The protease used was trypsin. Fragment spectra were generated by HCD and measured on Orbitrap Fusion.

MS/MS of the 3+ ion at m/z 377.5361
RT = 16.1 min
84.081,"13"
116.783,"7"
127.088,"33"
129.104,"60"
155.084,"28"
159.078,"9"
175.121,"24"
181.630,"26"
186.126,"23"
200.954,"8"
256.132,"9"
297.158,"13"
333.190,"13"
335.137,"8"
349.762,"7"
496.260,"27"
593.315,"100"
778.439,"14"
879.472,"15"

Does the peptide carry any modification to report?
No modifications to list.

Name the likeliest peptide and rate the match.
PGPTGKPYSAR
Estimated confidence: 99%
Other candidates: n/a

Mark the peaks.
y1 at 175.121, y3 at 333.190, y4 at 496.260, y5 at 593.315, y5(2+) at 297.158, y7 at 778.439, y8 at 879.472, b2 at 155.084, a2 at 127.088, int TG at 159.078, int GK at 186.126, int GPT at 256.132, imm(K-NH3) at 84.081

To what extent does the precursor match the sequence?
The computed m/z is 377.5366; the error is therefore -1.4 ppm.